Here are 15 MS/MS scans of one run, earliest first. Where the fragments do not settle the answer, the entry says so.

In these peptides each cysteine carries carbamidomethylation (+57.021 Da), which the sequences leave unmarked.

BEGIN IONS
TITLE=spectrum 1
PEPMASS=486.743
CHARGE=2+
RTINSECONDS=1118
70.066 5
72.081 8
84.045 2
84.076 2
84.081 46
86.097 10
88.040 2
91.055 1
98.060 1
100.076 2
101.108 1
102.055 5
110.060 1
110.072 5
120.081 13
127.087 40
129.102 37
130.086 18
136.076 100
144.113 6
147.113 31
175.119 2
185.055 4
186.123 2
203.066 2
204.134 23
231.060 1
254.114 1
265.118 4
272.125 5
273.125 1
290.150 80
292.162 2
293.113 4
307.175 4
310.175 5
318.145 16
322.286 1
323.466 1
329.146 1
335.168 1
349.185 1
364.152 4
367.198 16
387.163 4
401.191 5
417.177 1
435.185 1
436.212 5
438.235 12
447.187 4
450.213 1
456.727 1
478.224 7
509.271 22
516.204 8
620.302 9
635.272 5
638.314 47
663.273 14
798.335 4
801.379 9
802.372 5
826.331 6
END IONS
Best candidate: (carb)-KYEAAYGK [near certain]
PTMs: carbamylation on the N-terminus; Elemental formula: C44H65N11O14; Calculated monoisotopic mass: 971.4712 Da; Backbone bonds with an ion: 7 of 7
Matched peaks:
- immonium Y, 136.076
- y6, 638.314
- immonium K-NH3, 84.081
- y1-H2O, 129.102
- y1, 147.113
- y2, 204.134
- y5, 509.271
- y1-NH3, 130.086
- b2-NH3, 318.145
- y3, 367.198
- y4, 438.235
- y6-H2O, 620.302
- y7, 801.379
- p-NH3^2, 478.224
- a1, 144.113
- y7^2, 401.191
- immonium E, 102.055
- int(EAA), 272.125
- a2, 307.175
- int(YE), 293.113
- b3-NH3, 447.187
- int(YE-CO), 265.118
- int(YEA), 364.152
- y2-H2O, 186.123
- immonium E-H2O, 84.045
- y3-H2O, 349.185
- int(YEAA), 435.185
- b2, 335.168
- int(EAA-H2O), 254.114
- immonium K, 101.108

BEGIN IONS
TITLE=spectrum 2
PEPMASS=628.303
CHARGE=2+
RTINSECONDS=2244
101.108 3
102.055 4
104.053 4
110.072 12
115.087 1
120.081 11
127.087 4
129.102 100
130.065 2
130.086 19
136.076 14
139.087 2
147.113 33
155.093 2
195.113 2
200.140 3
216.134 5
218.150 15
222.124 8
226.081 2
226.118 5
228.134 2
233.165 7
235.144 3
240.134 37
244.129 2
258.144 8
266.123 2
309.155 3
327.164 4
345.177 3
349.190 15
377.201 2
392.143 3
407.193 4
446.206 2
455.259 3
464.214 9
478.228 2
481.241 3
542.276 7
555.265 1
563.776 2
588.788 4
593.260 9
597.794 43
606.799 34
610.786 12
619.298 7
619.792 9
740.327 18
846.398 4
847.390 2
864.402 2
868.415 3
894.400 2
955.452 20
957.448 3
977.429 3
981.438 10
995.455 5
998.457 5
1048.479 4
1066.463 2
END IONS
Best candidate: (carb)-EKSKFEDMAK [likely]; EKSK(carb)FEDMAK [long shot]
These differ only in where the modification sits.
Matched peaks for the leading candidate:
- y1-H2O, 129.102
- y1, 147.113
- y8, 955.452
- y1-NH3, 130.086
- y6, 740.327
- y2, 218.150
- y3, 349.190
- immonium F, 120.081
- p-NH3^2, 619.792
- y5, 593.260
- y4, 464.214
- y9^2, 542.276
- p-H2O^2, 619.298
- immonium E, 102.055
- immonium M, 104.053
- int(FED), 392.143
- y2-H2O, 200.140
- immonium K, 101.108
- y7, 868.415
- y8^2, 478.228
- y4-H2O, 446.206

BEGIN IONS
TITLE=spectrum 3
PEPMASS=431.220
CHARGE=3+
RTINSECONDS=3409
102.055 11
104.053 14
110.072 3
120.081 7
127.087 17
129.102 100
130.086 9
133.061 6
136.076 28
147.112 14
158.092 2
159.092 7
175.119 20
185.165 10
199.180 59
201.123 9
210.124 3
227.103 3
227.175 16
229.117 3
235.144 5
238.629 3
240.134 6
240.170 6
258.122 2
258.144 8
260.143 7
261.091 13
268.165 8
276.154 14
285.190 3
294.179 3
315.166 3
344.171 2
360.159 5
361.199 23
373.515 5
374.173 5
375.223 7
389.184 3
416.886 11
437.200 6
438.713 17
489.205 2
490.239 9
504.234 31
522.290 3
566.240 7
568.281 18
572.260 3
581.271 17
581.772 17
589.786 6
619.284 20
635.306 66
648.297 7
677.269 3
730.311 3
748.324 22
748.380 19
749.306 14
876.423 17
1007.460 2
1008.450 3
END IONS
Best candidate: (carb)-LKMKEEEWR [near certain]
PTMs: carbamylation on the N-terminus; Elemental formula: C56H90N16O17S; Calculated monoisotopic mass: 1290.6391 Da; Backbone bonds with an ion: 8 of 8
Matched peaks:
- a1, 129.102
- y7^2, 504.234
- y2, 361.199
- y5, 748.324
- y4, 619.284
- y1, 175.119
- y8^2, 568.281
- y6, 876.423
- y6^2, 438.713
- immonium M, 104.053
- immonium E, 102.055
- y3, 490.239
- int(KE), 258.144
- b2-NH3, 268.165
- immonium W, 159.092
- int(KM), 260.143
- int(KE-H2O), 240.134
- b2, 285.190
- y5-H2O, 730.311
- int(MKE), 389.184
- y7, 1007.460
- y2-NH3, 344.171
- y1-NH3, 158.092

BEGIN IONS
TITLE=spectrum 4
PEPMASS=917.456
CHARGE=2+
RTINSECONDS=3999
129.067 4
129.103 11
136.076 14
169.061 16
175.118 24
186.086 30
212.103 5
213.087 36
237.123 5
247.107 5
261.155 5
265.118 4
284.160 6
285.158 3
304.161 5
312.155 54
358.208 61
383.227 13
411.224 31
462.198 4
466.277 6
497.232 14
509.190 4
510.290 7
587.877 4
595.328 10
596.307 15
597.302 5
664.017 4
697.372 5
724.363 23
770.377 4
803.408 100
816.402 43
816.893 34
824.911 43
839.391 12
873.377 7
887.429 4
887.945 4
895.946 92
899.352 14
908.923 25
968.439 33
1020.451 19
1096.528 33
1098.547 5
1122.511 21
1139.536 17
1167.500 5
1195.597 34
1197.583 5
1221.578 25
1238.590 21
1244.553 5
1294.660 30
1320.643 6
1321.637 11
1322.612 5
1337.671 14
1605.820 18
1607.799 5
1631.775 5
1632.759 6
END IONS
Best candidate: (carb)-GQPDVVVKEDEEYKR [likely]; GQPDVVVK(carb)EDEEYKR [long shot]
These differ only in where the modification sits.
Matched peaks for the leading candidate:
- y13^2, 803.408
- int(PDV), 312.155
- y9, 1195.597
- y7, 968.439
- y8, 1096.528
- int(PDVV), 411.224
- y10, 1294.660
- b11-H2O, 1221.578
- y1, 175.118
- y5, 724.363
- y13, 1605.820
- immonium Y, 136.076
- y6, 839.391
- y4, 595.328
- int(PDVVV), 510.290
- y3, 466.277
- y11^2, 697.372

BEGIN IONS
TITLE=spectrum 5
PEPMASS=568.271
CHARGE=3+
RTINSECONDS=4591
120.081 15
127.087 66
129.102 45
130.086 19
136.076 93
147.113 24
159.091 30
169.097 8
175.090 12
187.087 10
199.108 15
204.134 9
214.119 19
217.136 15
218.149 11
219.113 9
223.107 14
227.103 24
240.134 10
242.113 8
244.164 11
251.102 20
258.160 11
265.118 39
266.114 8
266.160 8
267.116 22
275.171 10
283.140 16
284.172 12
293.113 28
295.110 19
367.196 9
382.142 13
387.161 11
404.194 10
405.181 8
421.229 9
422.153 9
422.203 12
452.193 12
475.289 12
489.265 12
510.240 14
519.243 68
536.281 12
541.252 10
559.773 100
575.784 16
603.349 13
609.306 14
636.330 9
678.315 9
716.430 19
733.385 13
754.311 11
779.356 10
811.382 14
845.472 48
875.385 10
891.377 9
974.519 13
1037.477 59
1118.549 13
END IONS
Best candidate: (carb)-KSYMIPENEFHHK [near certain]
PTMs: carbamylation on the N-terminus; Elemental formula: C76H111N21O22S; Calculated monoisotopic mass: 1701.7933 Da; Backbone bonds with an ion: 7 of 12
Matched peaks:
- immonium Y, 136.076
- y8^2, 519.243
- y8, 1037.477
- y1-H2O, 129.102
- y1, 147.113
- y1-NH3, 130.086
- y9^2, 575.784
- immonium F, 120.081
- y8-H2O^2, 510.240
- y6, 811.382
- int(SYM), 382.142
- b3, 422.203
- y2, 284.172
- int(PENEFH), 754.311
- b3-H2O, 404.194
- y3, 421.229
- b2-NH3, 242.113
- y2-H2O, 266.160

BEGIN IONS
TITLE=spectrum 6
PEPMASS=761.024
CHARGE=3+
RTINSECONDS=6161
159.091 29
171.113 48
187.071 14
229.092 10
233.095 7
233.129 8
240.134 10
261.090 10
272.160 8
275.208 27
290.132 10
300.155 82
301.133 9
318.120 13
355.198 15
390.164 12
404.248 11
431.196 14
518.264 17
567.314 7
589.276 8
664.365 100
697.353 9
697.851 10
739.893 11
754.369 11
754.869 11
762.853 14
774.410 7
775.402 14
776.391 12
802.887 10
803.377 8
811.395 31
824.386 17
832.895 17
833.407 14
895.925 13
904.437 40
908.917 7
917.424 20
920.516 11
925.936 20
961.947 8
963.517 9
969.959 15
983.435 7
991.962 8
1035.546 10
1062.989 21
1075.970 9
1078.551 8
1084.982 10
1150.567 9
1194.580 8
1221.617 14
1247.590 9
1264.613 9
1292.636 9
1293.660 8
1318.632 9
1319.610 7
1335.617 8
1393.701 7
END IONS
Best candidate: (carb)-LGEMWNNTAADDKQPYEKK [near certain]
PTMs: carbamylation on the N-terminus; Elemental formula: C98H149N27O34S; Calculated monoisotopic mass: 2280.0481 Da; Backbone bonds with an ion: 15 of 18
Matched peaks:
- y5, 664.365
- y15^2, 904.437
- y14^2, 811.395
- immonium W, 159.091
- y2, 275.208
- y18^2, 1062.989
- int(PYEK), 518.264
- y16^2, 969.959
- y6-NH3, 775.402
- y10, 1221.617
- int(GE), 187.071
- y15-NH3^2, 895.925
- int(PYE), 390.164
- y7, 920.516
- y3, 404.248
- y13^2 isotope, 754.869
- y13^2, 754.369
- y12^2 isotope, 697.851
- int(EM), 261.090
- int(NN), 229.092
- y14-NH3^2, 802.887
- y8, 1035.546
- y9, 1150.567
- y11, 1292.636
- y12^2, 697.353
- y6-H2O, 774.410
- y12, 1393.701
- int(EM-CO), 233.095
- y4, 567.314

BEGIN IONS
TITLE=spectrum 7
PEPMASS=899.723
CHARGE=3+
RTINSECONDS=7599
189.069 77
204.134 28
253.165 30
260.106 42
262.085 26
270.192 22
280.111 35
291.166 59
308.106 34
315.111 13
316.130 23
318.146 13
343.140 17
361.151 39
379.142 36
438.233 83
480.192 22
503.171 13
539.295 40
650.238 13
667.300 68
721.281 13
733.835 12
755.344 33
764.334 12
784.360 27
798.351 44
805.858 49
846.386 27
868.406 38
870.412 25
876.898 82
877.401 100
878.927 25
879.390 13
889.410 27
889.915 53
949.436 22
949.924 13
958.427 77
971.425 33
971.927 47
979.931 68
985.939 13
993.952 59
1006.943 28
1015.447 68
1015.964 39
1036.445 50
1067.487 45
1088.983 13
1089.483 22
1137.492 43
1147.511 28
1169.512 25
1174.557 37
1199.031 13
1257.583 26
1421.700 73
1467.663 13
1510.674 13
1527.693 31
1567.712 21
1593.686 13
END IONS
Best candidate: GMATCFAYGQTGSGK(carb)THTMGGDFSGK [likely]; (carb)-GMATCFAYGQTGSGKTHTMGGDFSGK [long shot]
These differ only in where the modification sits.
Matched peaks for the leading candidate:
- y4, 438.233
- b2, 189.069
- y7, 667.300
- y19^2, 979.931
- y20^2, 1015.447
- y3, 291.166
- y10, 1036.445
- y16^2, 805.858
- y19-NH3^2 isotope, 971.927
- y8, 798.351
- y11, 1137.492
- b3, 260.106
- b4, 361.151
- int(CFA), 379.142
- int(CF-CO), 280.111
- int(CF), 308.106
- y15^2, 755.344
- y19-NH3^2, 971.425
- y2, 204.134
- y20-NH3^2, 1006.943
- int(TC), 262.085
- y21^2 isotope, 1089.483
- b4-H2O, 343.140
- y16-NH3, 1593.686
- b5-H2O, 503.171
- b7-H2O, 721.281
- b6-H2O, 650.238
- y21^2, 1088.983

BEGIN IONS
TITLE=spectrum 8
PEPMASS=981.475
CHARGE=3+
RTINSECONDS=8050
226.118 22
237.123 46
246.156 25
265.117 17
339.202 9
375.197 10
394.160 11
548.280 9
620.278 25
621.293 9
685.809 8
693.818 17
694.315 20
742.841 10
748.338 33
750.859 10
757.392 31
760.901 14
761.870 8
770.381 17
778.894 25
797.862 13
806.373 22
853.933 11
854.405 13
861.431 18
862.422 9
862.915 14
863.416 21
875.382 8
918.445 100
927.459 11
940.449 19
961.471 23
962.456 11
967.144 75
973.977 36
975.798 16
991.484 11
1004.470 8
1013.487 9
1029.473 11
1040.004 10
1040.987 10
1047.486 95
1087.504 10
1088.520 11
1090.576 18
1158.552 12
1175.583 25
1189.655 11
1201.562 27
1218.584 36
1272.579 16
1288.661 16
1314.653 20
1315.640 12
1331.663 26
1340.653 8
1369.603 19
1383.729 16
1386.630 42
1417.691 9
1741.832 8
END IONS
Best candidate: TYEEGLKHEANNPQLK(carb)EGLQNMEAR [near certain]
PTMs: carbamylation on K16; Elemental formula: C123H196N38O44S; Calculated monoisotopic mass: 2941.3988 Da; Backbone bonds with an ion: 15 of 24
Matched peaks:
- y8, 918.445
- y9, 1047.486
- a2, 237.123
- b12, 1386.630
- y10, 1218.584
- y6, 748.338
- y10-NH3, 1201.562
- y11, 1331.663
- y13^2, 778.894
- y5, 620.278
- y2, 246.156
- int(PQ), 226.118
- b14^2, 806.373
- b15^2 isotope, 863.416
- b12^2 isotope, 694.315
- y11-NH3, 1314.653
- b8-H2O, 940.449
- b12-NH3, 1369.603
- y7, 861.431
- b2, 265.117
- b12^2, 693.818
- y13-NH3^2, 770.381
- b11, 1272.579
- p-NH3^3, 975.798
- b15^2, 862.915
- b14-NH3^2, 797.862
- b15-NH3^2, 854.405
- b10, 1158.552
- y9-H2O, 1029.473
- b3, 394.160
- y3, 375.197
- b9, 1087.504
- int(PQL), 339.202
- b17-NH3^2, 1004.470

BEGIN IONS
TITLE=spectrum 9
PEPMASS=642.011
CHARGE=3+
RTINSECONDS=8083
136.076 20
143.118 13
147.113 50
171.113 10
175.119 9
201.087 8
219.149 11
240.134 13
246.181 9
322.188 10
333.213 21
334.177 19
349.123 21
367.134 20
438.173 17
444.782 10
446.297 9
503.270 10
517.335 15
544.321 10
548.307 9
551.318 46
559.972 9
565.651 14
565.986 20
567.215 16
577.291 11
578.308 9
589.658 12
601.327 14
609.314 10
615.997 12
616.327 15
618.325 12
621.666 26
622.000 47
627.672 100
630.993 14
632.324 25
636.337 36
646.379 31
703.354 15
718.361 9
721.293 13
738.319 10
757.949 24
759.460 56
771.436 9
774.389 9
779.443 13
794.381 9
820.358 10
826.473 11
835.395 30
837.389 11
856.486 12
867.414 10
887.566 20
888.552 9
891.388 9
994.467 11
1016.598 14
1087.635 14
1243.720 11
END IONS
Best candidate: NDHAEK(carb)VAEKLEALSVK [likely]; (carb)-NDHAEKVAEKLEALSVK [long shot]
These differ only in where the modification sits.
Matched peaks for the leading candidate:
- y7, 759.460
- y1, 147.113
- p-NH3^3, 636.337
- y6, 646.379
- b3-H2O, 349.123
- y3, 333.213
- b3, 367.134
- y15^3 isotope, 565.986
- b4, 438.173
- b5, 567.215
- y5, 517.335
- y15^3, 565.651
- y10, 1087.635
- y9, 1016.598
- y14^2, 779.443
- b6-NH3, 721.293
- b7, 837.389
- b7-NH3, 820.358
- b6, 738.319
- y10^2, 544.321
- y4, 446.297
- y2, 246.181
- b8-NH3, 891.388

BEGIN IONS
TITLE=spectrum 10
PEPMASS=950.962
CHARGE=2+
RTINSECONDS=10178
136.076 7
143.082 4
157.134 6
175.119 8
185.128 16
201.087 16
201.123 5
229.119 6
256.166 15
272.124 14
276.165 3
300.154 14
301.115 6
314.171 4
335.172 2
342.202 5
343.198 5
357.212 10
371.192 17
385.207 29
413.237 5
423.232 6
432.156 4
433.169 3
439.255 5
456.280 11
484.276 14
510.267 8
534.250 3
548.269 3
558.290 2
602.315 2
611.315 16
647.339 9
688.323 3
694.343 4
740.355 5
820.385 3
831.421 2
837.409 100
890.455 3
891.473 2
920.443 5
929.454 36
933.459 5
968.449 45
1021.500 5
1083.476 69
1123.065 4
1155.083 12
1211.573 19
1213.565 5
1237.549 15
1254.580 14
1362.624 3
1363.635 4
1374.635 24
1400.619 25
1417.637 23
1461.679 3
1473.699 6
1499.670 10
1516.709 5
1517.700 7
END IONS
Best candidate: LAAEVYK(carb)DMPETSFTR [near certain]
PTMs: carbamylation on K7; Elemental formula: C83H129N21O28S; Calculated monoisotopic mass: 1899.9037 Da; Backbone bonds with an ion: 14 of 15
Matched peaks:
- y7, 837.409
- y9, 1083.476
- y8, 968.449
- b4, 385.207
- y11-NH3, 1400.619
- b12-NH3, 1374.635
- y11, 1417.637
- int(AAEV), 371.192
- b2, 185.128
- y5, 611.315
- int(AE), 201.087
- y10-NH3, 1237.549
- b3, 256.166
- int(AEV), 300.154
- b5, 484.276
- y10, 1254.580
- int(AAE), 272.124
- a5, 456.280
- y12-NH3, 1499.670
- a4, 357.212
- b6, 647.339
- y1, 175.119
- y4, 510.267
- immonium Y, 136.076
- y12 isotope, 1517.700
- int(EV), 229.119
- a2, 157.134
- y3, 423.232
- b8, 933.459
- y12, 1516.709
- y6, 740.355
- int(EV-CO), 201.123
- int(AA), 143.082
- y2, 276.165
- y7-NH3, 820.385
- int(YK(carb)), 335.172

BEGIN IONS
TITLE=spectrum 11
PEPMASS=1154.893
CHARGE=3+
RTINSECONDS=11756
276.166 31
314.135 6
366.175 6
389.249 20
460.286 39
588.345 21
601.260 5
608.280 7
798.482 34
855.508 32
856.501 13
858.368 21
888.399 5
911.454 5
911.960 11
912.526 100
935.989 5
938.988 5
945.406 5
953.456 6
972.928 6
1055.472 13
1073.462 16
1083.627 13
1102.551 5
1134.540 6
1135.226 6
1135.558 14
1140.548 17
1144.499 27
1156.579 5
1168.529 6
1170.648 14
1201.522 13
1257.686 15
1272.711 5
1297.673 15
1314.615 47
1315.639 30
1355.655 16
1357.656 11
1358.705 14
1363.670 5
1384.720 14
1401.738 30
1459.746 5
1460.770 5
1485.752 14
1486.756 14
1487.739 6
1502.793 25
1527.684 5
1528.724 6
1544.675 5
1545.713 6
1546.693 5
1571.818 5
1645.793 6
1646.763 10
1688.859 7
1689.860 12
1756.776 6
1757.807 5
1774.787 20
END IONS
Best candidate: VEHNQSYSQAGITETEWTSGSSK(carb)GGPLQALTR [near certain]
PTMs: carbamylation on K23; Elemental formula: C146H228N44O54; Calculated monoisotopic mass: 3461.6448 Da; Backbone bonds with an ion: 22 of 31
Matched peaks:
- y9, 912.526
- b12, 1314.615
- y4, 460.286
- y7, 798.482
- y8, 855.508
- y2, 276.166
- y14, 1401.738
- b10, 1144.499
- y15, 1502.793
- b7, 858.368
- y5, 588.345
- b16, 1774.787
- y3, 389.249
- b9, 1073.462
- y13-NH3, 1297.673
- y12, 1257.686
- y14-NH3, 1384.720
- y15-NH3 isotope, 1486.756
- y11, 1170.648
- y15-NH3, 1485.752
- b11, 1201.522
- y10, 1083.627
- y16 isotope, 1689.860
- b5, 608.280
- y16, 1688.859
- b3, 366.175
- b16-H2O, 1756.776
- b14, 1544.675
- b8, 945.406
- b14-NH3, 1527.684
- b11^2, 601.260

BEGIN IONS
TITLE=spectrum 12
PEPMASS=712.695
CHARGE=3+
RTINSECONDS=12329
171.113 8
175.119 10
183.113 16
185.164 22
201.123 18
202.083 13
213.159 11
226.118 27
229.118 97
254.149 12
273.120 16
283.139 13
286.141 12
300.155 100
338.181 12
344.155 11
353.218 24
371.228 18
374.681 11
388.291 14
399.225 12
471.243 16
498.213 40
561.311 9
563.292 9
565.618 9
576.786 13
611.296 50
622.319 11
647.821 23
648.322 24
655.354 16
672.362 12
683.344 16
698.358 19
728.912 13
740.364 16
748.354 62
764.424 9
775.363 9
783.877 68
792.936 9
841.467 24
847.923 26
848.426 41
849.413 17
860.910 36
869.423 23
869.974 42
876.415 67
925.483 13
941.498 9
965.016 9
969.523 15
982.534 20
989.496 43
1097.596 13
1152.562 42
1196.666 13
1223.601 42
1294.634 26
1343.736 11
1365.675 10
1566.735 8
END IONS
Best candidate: LDAVK(carb)SNAAAYLQHLCYR [very likely]
PTMs: carbamylation on K5; Elemental formula: C93H146N28O28S; Calculated monoisotopic mass: 2135.0582 Da; Backbone bonds with an ion: 16 of 17
Matched peaks:
- b3, 300.155
- b2, 229.118
- y13^2, 783.877
- y6, 876.415
- y5, 748.354
- y4, 611.296
- y7, 989.496
- y9, 1223.601
- y8, 1152.562
- y3, 498.213
- y14-NH3^2, 860.910
- y10, 1294.634
- y10^2 isotope, 648.322
- y10^2, 647.821
- y14^2, 869.423
- a2, 201.123
- a4, 371.228
- y12^2, 740.364
- y11^2, 683.344
- int(SNA), 273.120
- int(SN), 202.083
- y8^2, 576.786
- b4, 399.225
- int(DAV), 286.141
- y2, 338.181
- y5^2, 374.681
- int(SNAA), 344.155
- b12-NH3^2, 622.319
- y11, 1365.675
- y1, 175.119
- y13-NH3^2, 775.363
- y13, 1566.735
- int(AV), 171.113
Another precursor seems to contribute: VLEEVCASPQGPGALFVQSHLEDLKK, 4+, precursor 713.62. Ions: b2 213.159, y3 388.291, b4 471.243, y9 1097.596, y10 1196.666, y11 1343.736

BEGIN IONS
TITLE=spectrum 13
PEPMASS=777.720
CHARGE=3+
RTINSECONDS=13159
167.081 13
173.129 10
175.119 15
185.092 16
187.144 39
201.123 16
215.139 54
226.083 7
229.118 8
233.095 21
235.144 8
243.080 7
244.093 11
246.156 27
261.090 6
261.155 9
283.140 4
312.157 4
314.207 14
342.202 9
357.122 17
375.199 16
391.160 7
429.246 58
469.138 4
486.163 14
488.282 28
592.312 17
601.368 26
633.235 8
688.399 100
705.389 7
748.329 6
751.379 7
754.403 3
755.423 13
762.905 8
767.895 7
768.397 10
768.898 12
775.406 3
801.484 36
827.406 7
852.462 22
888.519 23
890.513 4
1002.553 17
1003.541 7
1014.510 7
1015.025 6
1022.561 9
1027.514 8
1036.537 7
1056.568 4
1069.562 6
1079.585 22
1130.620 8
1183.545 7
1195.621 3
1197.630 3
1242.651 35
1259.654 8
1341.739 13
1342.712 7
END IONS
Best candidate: EMNEFIHK(carb)EQNSLSLLEAR [very likely]
PTMs: carbamylation on K8; Elemental formula: C99H159N29O34S; Calculated monoisotopic mass: 2330.1325 Da; Backbone bonds with an ion: 12 of 18
Matched peaks:
- y6, 688.399
- y7, 801.484
- y4, 488.282
- y2, 246.156
- y5, 601.368
- y8, 888.519
- a2, 233.095
- b3-H2O, 357.122
- y9, 1002.553
- y3, 375.199
- int(SL), 201.123
- y1, 175.119
- b4-H2O, 486.163
- int(LSL), 314.207
- int(NE), 244.093
- int(SL-CO), 173.129
- y10, 1130.620
- y17-NH3^2, 1027.514
- y11, 1259.654
- b5-H2O, 633.235
- int(NE-H2O), 226.083
- int(NEF), 391.160
- b2-H2O, 243.080
- b2, 261.090
- y13-H2O^2, 775.406

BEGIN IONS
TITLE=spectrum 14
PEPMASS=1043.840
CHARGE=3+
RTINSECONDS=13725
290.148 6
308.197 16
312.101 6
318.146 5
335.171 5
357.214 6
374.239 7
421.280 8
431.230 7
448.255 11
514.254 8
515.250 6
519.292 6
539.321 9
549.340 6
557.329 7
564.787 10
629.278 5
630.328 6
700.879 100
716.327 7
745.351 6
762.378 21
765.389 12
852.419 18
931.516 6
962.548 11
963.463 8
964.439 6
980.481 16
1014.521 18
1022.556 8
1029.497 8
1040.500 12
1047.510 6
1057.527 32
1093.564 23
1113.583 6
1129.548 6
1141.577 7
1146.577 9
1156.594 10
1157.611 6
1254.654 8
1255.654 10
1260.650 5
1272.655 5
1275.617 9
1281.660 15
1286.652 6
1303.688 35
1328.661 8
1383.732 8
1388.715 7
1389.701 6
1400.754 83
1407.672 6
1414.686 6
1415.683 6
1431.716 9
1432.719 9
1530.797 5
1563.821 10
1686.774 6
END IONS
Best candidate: (carb)-KYLAGADPSTVEMCYPPIIQSGGNYNLK [near certain]
PTMs: carbamylation on the N-terminus; Elemental formula: C138H213N35O44S2; Calculated monoisotopic mass: 3128.4947 Da; Backbone bonds with an ion: 15 of 27
Matched peaks:
- y13^2, 700.879
- y13, 1400.754
- y12, 1303.688
- y10, 1093.564
- b7, 762.378
- y8, 852.419
- y9, 980.481
- int(PPI), 308.197
- y7, 765.389
- b3, 448.255
- y14, 1563.821
- b11-H2O^2, 564.787
- b12, 1275.617
- b11, 1146.577
- int(PIIQS), 539.321
- y13-NH3, 1383.732
- int(PPII), 421.280
- b10-H2O, 1029.497
- int(PSTVE), 514.254
- b3-NH3, 431.230
- y3, 374.239
- b10-H2O^2, 515.250
- b7-NH3, 745.351
- y3-NH3, 357.214
- b10, 1047.510
- int(PPIIQ), 549.340
- b6-NH3, 630.328
- b4, 519.292
- b11-NH3, 1129.548
- b2-NH3, 318.146
- b2, 335.171

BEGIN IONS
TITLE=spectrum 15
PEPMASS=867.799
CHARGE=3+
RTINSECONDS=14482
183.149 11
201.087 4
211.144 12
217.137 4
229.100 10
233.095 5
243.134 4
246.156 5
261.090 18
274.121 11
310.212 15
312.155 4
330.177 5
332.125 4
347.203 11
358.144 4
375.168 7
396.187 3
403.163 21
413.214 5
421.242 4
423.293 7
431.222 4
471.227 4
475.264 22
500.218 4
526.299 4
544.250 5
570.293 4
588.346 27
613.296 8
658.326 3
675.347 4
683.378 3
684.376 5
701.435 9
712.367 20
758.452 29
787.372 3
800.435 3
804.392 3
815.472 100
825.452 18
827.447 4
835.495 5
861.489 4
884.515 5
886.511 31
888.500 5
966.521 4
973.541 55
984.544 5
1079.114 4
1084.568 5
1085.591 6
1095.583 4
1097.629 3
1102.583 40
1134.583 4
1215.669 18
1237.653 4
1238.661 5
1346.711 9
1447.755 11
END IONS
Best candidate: AAMEPIVISAK(carb)TMLESAGGLIQTAR [near certain]
PTMs: carbamylation on K11; Elemental formula: C111H193N31O36S2; Calculated monoisotopic mass: 2600.3666 Da; Backbone bonds with an ion: 19 of 24
Matched peaks:
- y8, 815.472
- y10, 973.541
- y11, 1102.583
- y9, 886.511
- y7, 758.452
- y5, 588.346
- y4, 475.264
- b4, 403.163
- b7, 712.367
- int(ME), 261.090
- y12, 1215.669
- b8, 825.452
- int(PIV), 310.212
- int(PI), 211.144
- y3, 347.203
- int(PI-CO), 183.149
- y14, 1447.755
- b3, 274.121
- y13, 1346.711
- y6, 701.435
- b6, 613.296
- int(PIVI), 423.293
- a4, 375.168
- y11-H2O, 1084.568
- y3-NH3, 330.177
- int(TM), 233.095
- y2, 246.156
- b12-H2O isotope, 1238.661
- a7, 684.376
- int(MEPI), 471.227
- int(SAK(carb)T), 431.222
- int(LE), 243.134
- int(MEP), 358.144
- b12-H2O, 1237.653
- b5, 500.218
- int(AME), 332.125

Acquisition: In terms of species, the sample is from Homo sapiens. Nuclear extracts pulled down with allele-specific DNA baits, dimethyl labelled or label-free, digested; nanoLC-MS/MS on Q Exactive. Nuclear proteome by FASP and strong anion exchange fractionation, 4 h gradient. Proteins were digested with trypsin. The method of fragmentation was HCD.